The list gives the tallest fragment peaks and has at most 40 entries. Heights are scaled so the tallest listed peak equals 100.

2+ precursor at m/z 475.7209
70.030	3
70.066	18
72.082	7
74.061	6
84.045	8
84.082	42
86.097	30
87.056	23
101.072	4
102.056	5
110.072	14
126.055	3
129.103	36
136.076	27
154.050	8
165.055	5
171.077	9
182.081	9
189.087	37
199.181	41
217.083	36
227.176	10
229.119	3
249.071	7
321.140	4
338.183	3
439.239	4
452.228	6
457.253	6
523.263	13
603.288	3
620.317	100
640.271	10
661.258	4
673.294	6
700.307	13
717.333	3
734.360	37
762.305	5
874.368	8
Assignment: SENPANRY (confidence 99%)
PTMs: none
Formula: C39H59N13O15
Mass error: +2.0 ppm
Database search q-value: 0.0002
From protein: Mediator of RNA polymerase II transcription subunit 12 (MED12, Q93074)
Residues: 1044-1051
Species: Homo sapiens
Fragment ions: 70.07 Imm-P | 84.05 Imm-E-H2O | 87.06 Imm-N | 102.06 Imm-E | 136.08 Imm-Y | 182.08 y1 | 189.09 a2 | 217.08 b2 | 338.18 y2 | 439.24 internal PANR | 452.23 y3 | 523.26 y4 | 603.29 y5-NH3 | 620.32 y5 | 717.33 y6-NH3 | 734.36 y6

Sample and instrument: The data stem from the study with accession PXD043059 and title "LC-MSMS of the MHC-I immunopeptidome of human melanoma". Organism: Homo sapiens. No enzymatic digestion preceded the measurement of these peptides. Measured on orbitrap.